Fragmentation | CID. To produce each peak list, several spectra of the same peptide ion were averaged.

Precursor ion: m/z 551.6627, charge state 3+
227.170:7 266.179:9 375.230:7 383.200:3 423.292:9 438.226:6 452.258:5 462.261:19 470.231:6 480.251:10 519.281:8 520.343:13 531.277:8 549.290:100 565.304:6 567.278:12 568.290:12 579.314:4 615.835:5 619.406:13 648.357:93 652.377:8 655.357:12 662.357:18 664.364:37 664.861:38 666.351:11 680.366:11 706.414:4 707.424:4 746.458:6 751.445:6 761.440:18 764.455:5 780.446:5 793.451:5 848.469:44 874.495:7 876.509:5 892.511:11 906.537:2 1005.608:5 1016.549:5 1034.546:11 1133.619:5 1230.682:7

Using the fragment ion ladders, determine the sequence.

The precursor m/z of 551.6627 at charge 3+ translates to a neutral mass of 1651.966 Da.

y-ion series, C-terminus onward, starting at 19.018 (water plus a proton):
y 375.230: +356.212 = an unassigned stretch
y 462.261: +87.031 = S
y 549.290: +87.029 = S
y 648.357: +99.067 = V
y 761.440: +113.083 = L/I
y 848.469: +87.029 = S
y 1034.546: +186.077 = W
y 1133.619: +99.073 = V
y 1230.682: +97.063 = P
The whole peptide (MH+) lies 422.29 above the last y ion, matching an unassigned stretch

The b ions, taken from the N-terminus, build up from a proton (1.007):
b2 227.170: +226.163 = maybe L/I + L/I
b4 423.292: +196.122 = a gap that may be P + V (this step gives no order)
b5 520.343: +97.051 = P
b6 619.406: +99.063 = V
b8 892.511: +273.105 = a gap that may be S + W (this step gives no order)
b9 1005.608: +113.097 = L/I

Sequence with mass gaps: (226.163 Da)(196.122 Da)PVWSLVSS(356.212 Da). Mass does not tell L from I, so L stands for either.

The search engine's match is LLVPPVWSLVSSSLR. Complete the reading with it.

The gap of 226.163 is LL, calculated 226.168.
The gap of 196.122 is VP, calculated 196.121.
The gap of 356.212 is SLR, calculated 356.217.
Total: 1651.966 Da calculated, 1651.966 Da from the precursor.

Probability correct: 99%
Fragment annotation: {"227.170": "b2", "375.230": "y3", "383.200": "internal PVW", "423.292": "b4", "462.261": "y4", "470.231": "internal PVWS", "480.251": "internal PPVW", "520.343": "b5", "531.277": "y5-H2O", "549.290": "y5", "567.278": "internal PPVWS", "615.835": "y11++", "619.406": "b6", "648.357": "y6", "655.357": "y12-H2O++", "664.364": "y12++", "664.861": "y12++ 13C", "680.366": "internal PPVWSL", "761.440": "y7", "848.469": "y8", "874.495": "b8-H2O", "892.511": "b8", "1005.608": "b9", "1016.549": "y9-H2O", "1034.546": "y9", "1133.619": "y10", "1230.682": "y11"}